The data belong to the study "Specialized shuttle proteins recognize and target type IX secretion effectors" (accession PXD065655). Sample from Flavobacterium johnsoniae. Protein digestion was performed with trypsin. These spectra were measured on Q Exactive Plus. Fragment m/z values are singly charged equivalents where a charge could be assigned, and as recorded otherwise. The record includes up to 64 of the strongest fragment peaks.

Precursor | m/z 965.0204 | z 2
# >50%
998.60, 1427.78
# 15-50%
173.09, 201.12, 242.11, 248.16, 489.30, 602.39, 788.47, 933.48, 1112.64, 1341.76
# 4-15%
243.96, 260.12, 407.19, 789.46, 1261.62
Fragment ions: 248.16 = y2 +TK, 489.30 = y5 +GAI, 602.39 = y6 +I, 788.47 = y7 +W, 998.60 = y9 +PI, 1112.64 = y10 +N, 1427.78 = y13 +SDL, 173.09 = b2 +TA, 260.12 = b3 +S, 242.11 = b3-H2O, 201.12 = internal-SL
Assignment: TASLESDLNPIWIGAITK
Confidence: 99%
Modifications: none
Chemical formula: C87H141N21O28
Precursor mass error: +0.4 ppm
Intensity explained: 80%
Backbone bonds with an ion: 9 of 17
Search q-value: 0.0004
Protein match: alpha-L-rhamnosidase (Fjoh_4085, A5FCH3)
Protein's organism: Flavobacterium johnsoniae
Neutral mass: 1928.026 Da